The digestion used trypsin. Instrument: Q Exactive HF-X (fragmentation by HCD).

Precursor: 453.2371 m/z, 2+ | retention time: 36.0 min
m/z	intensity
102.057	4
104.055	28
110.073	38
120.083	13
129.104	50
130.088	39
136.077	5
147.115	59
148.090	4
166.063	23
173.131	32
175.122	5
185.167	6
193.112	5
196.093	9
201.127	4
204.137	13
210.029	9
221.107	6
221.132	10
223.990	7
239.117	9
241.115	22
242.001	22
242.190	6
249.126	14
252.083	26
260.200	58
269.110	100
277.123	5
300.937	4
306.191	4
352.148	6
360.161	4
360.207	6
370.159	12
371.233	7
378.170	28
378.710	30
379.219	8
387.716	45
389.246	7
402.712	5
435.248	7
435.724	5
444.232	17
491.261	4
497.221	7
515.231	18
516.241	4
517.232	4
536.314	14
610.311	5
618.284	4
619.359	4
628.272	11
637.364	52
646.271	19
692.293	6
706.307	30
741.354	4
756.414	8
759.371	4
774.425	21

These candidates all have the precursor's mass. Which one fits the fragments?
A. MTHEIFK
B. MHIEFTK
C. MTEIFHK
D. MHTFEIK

Choice D (MHTFEIK).

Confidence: 0.99
Peak labels: 269.110 -> b2; 147.115 -> y1; 260.200 -> y2; 637.364 -> y5; 129.104 -> y1-H2O; 387.716 -> y6++; 130.088 -> y1-NH3; 110.073 -> imm H; 378.710 -> y6-H2O++; 378.170 -> internal TFE; 104.055 -> imm M; 241.115 -> a2; 774.425 -> y6; 646.271 -> b5; 515.231 -> internal HTFE; 444.232 -> p-H2O++; 536.314 -> y4; 249.126 -> internal TF; 120.083 -> imm F; 370.159 -> b3; 221.132 -> internal TF-CO; 239.117 -> internal HT; 756.414 -> y6-H2O; 371.233 -> y3-H2O; 389.246 -> y3; 221.107 -> internal HT-H2O; 352.148 -> b3-H2O; 242.190 -> y2-H2O; 277.123 -> internal FE; 619.359 -> y5-H2O; 360.161 -> internal TFE-H2O; 517.232 -> b4; 741.354 -> b6-H2O; 102.057 -> imm E